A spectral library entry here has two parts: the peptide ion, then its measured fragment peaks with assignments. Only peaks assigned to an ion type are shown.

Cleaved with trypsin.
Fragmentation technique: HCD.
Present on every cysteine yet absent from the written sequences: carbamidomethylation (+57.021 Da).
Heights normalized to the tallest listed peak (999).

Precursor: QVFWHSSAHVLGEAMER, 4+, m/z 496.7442
158.093	80	y1-17
159.092	315	W immonium
175.119	449	y1
200.139	130	a2
210.124	96	b2-18
258.109	93	internal GEA
287.134	105	y2-17
304.162	274	y2
383.166	129	internal HSSA
435.203	313	y3
463.219	84	b8-18^2
506.240	398	y4
531.750	224	b9-18^2
532.244	404	b9-17^2
600.302	150	y11^2
635.279	102	y5
692.304	999	y6
712.339	82	y13^2
805.387	634	y7
904.459	170	y8
925.433	116	b8-18
926.421	158	b8-17
Chance of being right: 0.99

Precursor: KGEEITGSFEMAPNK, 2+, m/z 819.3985
120.081	44	F immonium
129.103	331	y1-18
130.086	41	y1-17
147.113	90	y1
169.097	36	b2-17
184.107	24	internal PN-28
186.123	21	b2
187.071	46	internal GE
212.103	214	internal PN
244.128	54	y2-17
261.157	179	y2
297.154	73	b3-18
315.167	94	b3
316.113	56	internal GEE
340.198	89	y3-18
341.182	214	y3-17
358.209	999	y3
411.233	26	y4-18
412.220	40	y4-17
416.212	40	a4
426.196	63	b4-18
427.183	30	b4-17
429.247	202	y4
444.211	100	b4
529.299	116	a5
539.273	27	b5-18
539.755	30	b10^2
557.295	158	b5
560.290	80	y5
640.325	23	b6-18
658.335	61	b6
689.325	39	y6
715.363	29	b7
784.378	38	b8-18
802.389	68	b8
810.380	27	parent-18^2
810.891	75	parent-17^2
836.389	44	y7
923.424	35	y8
931.459	22	b9-18
932.433	24	b9-17
949.461	82	b9
963.423	24	y9-17
980.451	150	y9
1050.511	25	a10
1060.499	32	b10-18
1078.501	160	b10
1081.498	266	y10
1191.528	23	b11-18
1194.583	81	y11
1209.550	127	b11
1262.555	66	b12-18
1280.585	331	b12
1323.614	32	y12
1491.659	34	b14
1492.633	38	y14-17
1509.700	102	y14
Chance of being right: 0.99

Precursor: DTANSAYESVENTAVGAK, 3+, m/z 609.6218
129.066	73	internal GA
129.103	186	y1-18
130.087	128	y1-17
136.076	700	Y immonium
147.113	223	y1
159.077	69	internal SA
159.113	265	internal SV-28
186.087	97	internal AN
187.108	131	internal SV
189.087	323	a2
198.088	73	internal NT-18
199.072	411	b2-18
201.123	94	y2-17
202.083	201	internal NS
216.098	123	internal NT
217.082	295	b2
218.151	102	y2
226.084	82	internal EN-18
244.093	113	internal EN
255.108	120	internal ANS-18
270.108	213	b3-18
273.120	127	internal ANS
275.171	572	y3
287.135	87	internal TAN
293.113	173	internal YE
357.213	99	y4-17
374.241	395	y4
445.279	252	y5
471.182	97	b5-18
489.192	121	b5
542.222	225	b6-18
543.209	142	b6-17
546.328	173	y6
560.233	210	b6
643.348	100	y7-17
660.368	559	y7
705.290	67	b7-18
706.268	109	b7-17
723.294	132	b7
771.402	217	y8-18
789.412	999	y8
888.485	145	y9
958.493	91	y10-17
975.517	457	y10
1086.547	96	y11-18
1104.555	109	y11
1267.622	79	y12
Chance of being right: 0.99